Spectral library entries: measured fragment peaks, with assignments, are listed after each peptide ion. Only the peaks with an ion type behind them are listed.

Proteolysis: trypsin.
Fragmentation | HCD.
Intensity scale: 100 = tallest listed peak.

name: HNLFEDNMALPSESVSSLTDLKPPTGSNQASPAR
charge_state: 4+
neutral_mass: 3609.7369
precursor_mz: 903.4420
data:
  157.097: 5  # int. PS-CO
  175.118: 8  # y1
  185.092: 14  # int. PS
  230.077: 5  # int. DN
  252.108: 13  # b2
  296.124: 10  # int. PSE-H2O
  314.134: 10  # int. PSE
  330.165: 7  # int. LTD
  343.208: 6  # y3
  401.166: 9  # int. PSES
  430.238: 7  # y4
  501.208: 18  # b8^2
  512.260: 7  # b4
  536.727: 36  # b9^2
  543.269: 8  # y11^2
  591.794: 52  # y12^2
  593.265: 18  # b10^2
  641.301: 6  # b5
  655.840: 15  # y13^2
  756.328: 12  # b6
  769.899: 7  # y15^2
  809.408: 45  # y24^3
  820.421: 21  # y16^2
  833.882: 9  # b15-H2O^2
  870.368: 49  # b7
  898.939: 5  # prec-H2O^4
  899.192: 11  # prec-H2O^4 isotope
  899.440: 11  # prec-H2O^4 2nd isotope
  963.993: 30  # y19^2
  964.496: 40  # y19^2 isotope
  977.454: 10  # b18-H2O^2
  1001.411: 17  # b8
  1055.428: 6  # b9-NH3
  1057.042: 11  # y21^2
  1072.448: 61  # b9
  1085.530: 10  # y11
  1151.041: 5  # b21^2
  1157.536: 6  # a10
  1165.079: 5  # y23^2
  1168.504: 7  # b10-NH3
  1182.582: 100  # y12
  1185.531: 77  # b10
  1205.087: 14  # y24-NH3^2
  1213.609: 94  # y24^2
  1270.148: 7  # y25^2
  1310.680: 6  # y13
Certainty: very high, 99%